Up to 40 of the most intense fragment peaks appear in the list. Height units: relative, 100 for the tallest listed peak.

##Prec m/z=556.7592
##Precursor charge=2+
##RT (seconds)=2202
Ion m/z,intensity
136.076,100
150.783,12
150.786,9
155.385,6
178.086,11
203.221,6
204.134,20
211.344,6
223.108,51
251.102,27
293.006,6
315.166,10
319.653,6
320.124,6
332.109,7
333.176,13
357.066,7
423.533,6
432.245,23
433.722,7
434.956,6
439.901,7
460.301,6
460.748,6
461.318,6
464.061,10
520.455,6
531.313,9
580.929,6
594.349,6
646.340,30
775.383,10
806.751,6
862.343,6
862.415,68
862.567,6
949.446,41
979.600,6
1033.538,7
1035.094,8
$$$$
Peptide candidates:
  YSSEDVVEGK (99%)
PTMs: none | Matched intensity: 70% | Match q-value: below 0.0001 | Observed mass: 1111.504 Da | Stretches of unproven order: G9-K10
Fragment matches:
136.08  imm. Y
204.13  y2+
223.11  a2+
251.10  b2+
315.17  y3-H2O+
320.12  b3-H2O+
332.11  int. SED
333.18  y3+
432.25  y4+
531.31  y5+
646.34  y6+
775.38  y7+
862.42  y8+
949.45  y9+

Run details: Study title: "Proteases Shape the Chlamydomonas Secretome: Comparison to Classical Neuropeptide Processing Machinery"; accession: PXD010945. Taxonomy: Chlamydomonas reinhardtii. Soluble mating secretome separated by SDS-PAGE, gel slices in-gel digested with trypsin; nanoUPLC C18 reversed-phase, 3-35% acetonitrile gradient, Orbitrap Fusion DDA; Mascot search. Recorded for this sample: material: soluble secretome of mating gametes; extract: SDS-PAGE gel slice, tryptic digest. The digest was prepared with trypsin. The measurements were made on Orbitrap Fusion.